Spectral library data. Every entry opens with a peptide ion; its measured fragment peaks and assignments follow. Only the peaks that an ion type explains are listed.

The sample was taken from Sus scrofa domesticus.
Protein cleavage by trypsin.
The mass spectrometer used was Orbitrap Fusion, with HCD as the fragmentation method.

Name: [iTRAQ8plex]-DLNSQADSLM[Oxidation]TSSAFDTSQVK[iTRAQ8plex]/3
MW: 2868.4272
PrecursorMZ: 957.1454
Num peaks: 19
231.0789 10 int. M[Oxidation]T-H2O
249.0909 15 int. M[Oxidation]T
420.2350 36 b1
451.3134 100 y1
533.3198 29 b2
550.3813 31 y2
647.3589 31 b3
734.3984 17 b4
765.4707 17 y4
862.4502 36 b5
866.5233 17 y5
933.4928 21 b6
981.5456 18 y6
1048.5194 37 b7
1117.5355 33 b8-H2O
1128.6179 24 y7
1135.5466 34 b8
1230.6173 15 b9-H2O
1248.6321 23 b9
Certainty: very strong, 99%

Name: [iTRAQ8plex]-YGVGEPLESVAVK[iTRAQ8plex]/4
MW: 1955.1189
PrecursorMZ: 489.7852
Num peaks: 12
136.0758 15 immonium Y
305.2073 21 whole tag
340.1866 10 int. EPL
440.2758 6 a1
451.3135 100 y1
468.2715 24 b1
525.2931 31 b2
550.3828 12 y2
621.4182 9 y3
624.3594 10 b3
681.3813 9 b4
810.4240 24 b5
Certainty: very strong, 99%

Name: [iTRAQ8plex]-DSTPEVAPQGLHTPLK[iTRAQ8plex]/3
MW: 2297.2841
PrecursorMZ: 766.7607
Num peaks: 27
110.0715 36 immonium H
226.1190 20 int. PQ
227.1025 17 int. PE
239.1141 18 int. HT
283.1407 36 int. PQG
326.1718 10 int. PEV
396.2254 10 int. VAPQ
420.2357 56 b1
441.2777 19 y5-H2O(2+)
451.3142 49 y1
507.2674 19 b2
564.3987 10 y2
580.3177 10 a3
590.3029 25 b3-H2O
608.3154 50 b3
647.8917 13 y9(2+)
661.4524 100 y3
762.4999 31 y4
806.4175 9 a5
834.4114 57 b5
881.5521 9 y5-H2O
899.5588 13 y5
905.4859 10 a6
933.4807 44 b6
1004.5174 70 b7
1286.6481 9 b10
1399.7283 10 b11
Certainty: very strong, 99%